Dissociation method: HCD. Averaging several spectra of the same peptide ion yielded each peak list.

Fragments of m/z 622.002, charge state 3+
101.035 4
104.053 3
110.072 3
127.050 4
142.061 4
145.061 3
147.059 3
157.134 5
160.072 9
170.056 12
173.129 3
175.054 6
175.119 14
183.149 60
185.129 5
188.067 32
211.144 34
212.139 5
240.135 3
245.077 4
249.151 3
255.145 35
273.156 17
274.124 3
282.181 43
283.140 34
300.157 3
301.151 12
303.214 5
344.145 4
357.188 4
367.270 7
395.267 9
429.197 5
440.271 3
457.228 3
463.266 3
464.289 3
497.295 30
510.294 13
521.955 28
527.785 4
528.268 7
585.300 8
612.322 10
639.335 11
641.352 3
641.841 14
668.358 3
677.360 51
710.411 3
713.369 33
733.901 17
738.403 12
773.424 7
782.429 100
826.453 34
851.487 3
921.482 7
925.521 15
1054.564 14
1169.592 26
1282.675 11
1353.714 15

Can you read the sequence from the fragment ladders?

At charge 3+, a precursor m/z of 622.002 gives a neutral mass of 1862.984 Da.

From the C-terminus, the y series, with water plus one proton (19.018) as its origin:
y1 175.119: +156.101 = R
y2 303.214: +128.095 = K
y3 440.271: +137.057 = H
y4 497.295: +57.024 = G
y5 612.322: +115.027 = D
y6 713.369: +101.047 = T
y7 826.453: +113.084 = L/I
y8 925.521: +99.068 = V
y9 1054.564: +129.043 = E
y10 1169.592: +115.028 = D
y11 1282.675: +113.083 = L/I
y12 1353.714: +71.039 = A
From: last y ion; to: whole peptide (MH+); difference: 510.28 = unidentified residues

b fragments, read from the N-terminus, starting with one proton (1.007):
b1 101.035: +100.028 = G with the terminal +43.01
b2 188.067: +87.032 = S
b3 301.151: +113.084 = L/I

Between the cleavages of b 301.151 and y 1353.714, by the precursor mass: 210.13 = a gap that could be L/I + P

Together the steps give (+43.01)-GSL<210.13>ALDEVLTDGHKR, with each open stretch written as its mass. I and L are not distinguished.

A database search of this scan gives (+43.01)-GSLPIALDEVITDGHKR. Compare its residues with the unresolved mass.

PI weighs 210.137, for the gap of 210.13.
Whole peptide: calculated 1862.985 Da, measured 1862.984.

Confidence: 0.99
Ion assignments:
175.119,y1+
303.214,y2+
440.271,y3+
497.295,y4+
249.151,y4++
612.322,y5+
713.369,y6+
357.188,y6++
826.453,y7+
925.521,y8+
463.266,y8++
1054.564,y9+
527.785,y9++
1169.592,y10+
585.300,y10++
1282.675,y11+
641.841,y11++
1353.714,y12+
677.360,y12++
733.901,y13++
782.429,y14++
521.955,y14+++
101.035,b1+
188.067,b2+
301.151,b3+
668.358,y12-H2O++
773.424,y14-H2O++
170.056,b2-H2O+
283.140,b3-H2O+
160.072,a2+
273.156,a3+
157.134,internal IA-CO
183.149,internal LP-CO
185.129,internal IA
211.144,internal LP
245.077,internal DE
282.181,internal PIA
300.157,internal ALD
344.145,internal DEV
395.267,internal LPIA
429.197,internal ALDE
457.228,internal LDEV
510.294,internal PIALD
639.335,internal PIALDE
110.072,imm. H